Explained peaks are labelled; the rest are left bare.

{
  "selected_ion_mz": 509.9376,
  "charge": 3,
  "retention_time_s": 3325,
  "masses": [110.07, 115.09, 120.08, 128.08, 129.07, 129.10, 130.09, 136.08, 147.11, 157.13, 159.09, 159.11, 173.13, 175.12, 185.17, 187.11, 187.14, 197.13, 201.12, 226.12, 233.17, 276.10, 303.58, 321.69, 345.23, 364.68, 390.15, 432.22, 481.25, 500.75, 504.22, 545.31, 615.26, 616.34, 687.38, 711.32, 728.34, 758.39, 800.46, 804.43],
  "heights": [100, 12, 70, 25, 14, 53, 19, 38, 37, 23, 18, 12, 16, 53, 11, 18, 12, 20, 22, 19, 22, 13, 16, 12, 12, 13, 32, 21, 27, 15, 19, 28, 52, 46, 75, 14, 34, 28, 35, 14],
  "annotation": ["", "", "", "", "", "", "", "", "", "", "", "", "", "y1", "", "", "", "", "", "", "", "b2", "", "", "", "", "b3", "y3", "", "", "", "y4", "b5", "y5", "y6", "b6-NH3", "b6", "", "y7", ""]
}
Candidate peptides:
1. M[Oxidation]QNPQILAALQER 0.99
Bond coverage: 9 of 12
Precursor neutral mass: 1526.791 Da
Cleavage: one end was not made by the enzyme
Stretches of unproven order: M1-Q2, P4-Q5, Q11-E12

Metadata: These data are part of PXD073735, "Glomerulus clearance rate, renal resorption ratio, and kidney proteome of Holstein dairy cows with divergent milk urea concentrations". Taxonomy: Bos taurus. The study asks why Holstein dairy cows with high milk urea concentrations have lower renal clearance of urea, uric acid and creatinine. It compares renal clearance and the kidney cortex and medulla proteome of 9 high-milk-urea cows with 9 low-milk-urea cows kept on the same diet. Recorded for this sample: strain: German Holstein; material: kidney cortex and medulla; medium: total mixed ration, 15% crude protein. The enzyme used for digestion was trypsin. Which instrument? Q Exactive HF.